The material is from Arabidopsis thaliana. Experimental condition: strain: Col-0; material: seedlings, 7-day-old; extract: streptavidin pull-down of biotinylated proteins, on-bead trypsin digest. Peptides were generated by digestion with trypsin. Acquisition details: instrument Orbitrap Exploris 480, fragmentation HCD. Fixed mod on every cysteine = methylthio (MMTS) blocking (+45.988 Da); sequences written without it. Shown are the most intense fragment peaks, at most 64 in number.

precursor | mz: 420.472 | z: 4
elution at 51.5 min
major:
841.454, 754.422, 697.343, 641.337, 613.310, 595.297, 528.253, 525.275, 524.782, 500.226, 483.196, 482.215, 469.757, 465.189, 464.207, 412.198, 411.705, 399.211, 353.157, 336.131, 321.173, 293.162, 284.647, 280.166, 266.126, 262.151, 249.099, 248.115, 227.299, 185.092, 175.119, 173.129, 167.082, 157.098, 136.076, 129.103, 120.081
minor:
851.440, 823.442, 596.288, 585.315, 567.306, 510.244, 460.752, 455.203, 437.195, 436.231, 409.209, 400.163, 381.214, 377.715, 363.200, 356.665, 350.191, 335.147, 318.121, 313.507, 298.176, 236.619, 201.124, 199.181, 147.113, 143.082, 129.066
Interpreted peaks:
imm(F) 120.081
internal PS-28 157.098
internal PS-18 167.082
internal SL-28 173.129
y1 175.119
internal PS 185.092
internal SL 201.124
b2-18 248.115
b2-17 249.099
y2 262.151
b2 266.126
internal PSL-18 280.166
internal PSL 298.176
y8^3+ 313.507
y5^2+ 321.173
b3-18 335.147
b3-17 336.131
b3 353.157
y6^2+ 377.715
y3 399.211
y8-18^2+ 460.752
y8^2+ 469.757
b4-18 482.215
b4-17 483.196
b4 500.226
y4-18 510.244
y9-18^2+ 524.782
y9-17^2+ 525.275
y4 528.253
b10-18^2+ 567.306
a5 585.315
b5-18 595.297
b5-17 596.288
b5 613.310
y5 641.337
y6 754.422
y7-18 823.442
y7 841.454
Top hit: QHSFIQPSLIEHSR (0.99)
Mods: none | Formula: C74H115N23O22 | Matched intensity: 73% | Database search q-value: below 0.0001 | Protein's organism: Arabidopsis thaliana